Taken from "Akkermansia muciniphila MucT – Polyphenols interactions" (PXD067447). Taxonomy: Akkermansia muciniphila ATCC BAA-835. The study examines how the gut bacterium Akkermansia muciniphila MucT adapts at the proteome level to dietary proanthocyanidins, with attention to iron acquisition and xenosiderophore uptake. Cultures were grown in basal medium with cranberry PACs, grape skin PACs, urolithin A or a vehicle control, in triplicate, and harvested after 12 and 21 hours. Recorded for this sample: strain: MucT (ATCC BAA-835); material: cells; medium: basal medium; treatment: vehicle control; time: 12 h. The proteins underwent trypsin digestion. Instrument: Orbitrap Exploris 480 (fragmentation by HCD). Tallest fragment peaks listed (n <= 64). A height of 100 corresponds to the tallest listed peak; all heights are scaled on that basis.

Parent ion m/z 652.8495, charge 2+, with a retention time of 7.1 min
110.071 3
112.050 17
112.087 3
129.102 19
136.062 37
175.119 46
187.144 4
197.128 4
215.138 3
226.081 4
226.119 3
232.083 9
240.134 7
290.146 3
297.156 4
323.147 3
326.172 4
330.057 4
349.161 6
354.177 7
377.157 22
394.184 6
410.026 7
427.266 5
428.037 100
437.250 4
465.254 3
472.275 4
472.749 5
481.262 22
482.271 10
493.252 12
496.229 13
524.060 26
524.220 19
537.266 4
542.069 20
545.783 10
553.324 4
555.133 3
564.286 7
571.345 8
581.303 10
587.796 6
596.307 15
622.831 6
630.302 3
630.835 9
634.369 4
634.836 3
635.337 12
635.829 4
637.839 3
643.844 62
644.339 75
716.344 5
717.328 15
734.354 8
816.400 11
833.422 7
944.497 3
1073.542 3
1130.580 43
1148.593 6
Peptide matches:
- ITEKVSSNRDR | 99%
Modified residues: none
Monoisotopic mass: 1303.6844 Da
Explained intensity: 46%
Backbone bonds with an ion: 7 of 10
Protein: PUR-alpha/beta/gamma DNA/RNA-binding (Amuc_2038, B2UP77)
Protein positions: 33-43
Observed mass: 1303.684 Da
Order taken from the database: S6-R9
What each peak is:
* 112.087 = imm(R-NH3)
* 175.119 = y1
* 187.144 = a2
* 197.128 = b2-H2O
* 215.138 = b2
* 290.146 = y2
* 326.172 = b3-H2O
* 472.275 = b4
* 472.749 = y8-NH3 2+
* 481.262 = y8 2+
* 537.266 = y9-NH3 2+
* 545.783 = y9 2+
* 571.345 = b5
* 587.796 = y10-NH3 2+
* 596.307 = y10 2+
* 643.844 = prec-H2O 2+
* 644.339 = prec-NH3 2+
* 716.344 = y6-H2O
* 717.328 = y6-NH3
* 734.354 = y6
* 816.400 = y7-NH3
* 833.422 = y7
* 944.497 = y8-NH3
* 1073.542 = y9-NH3
* 1130.580 = b10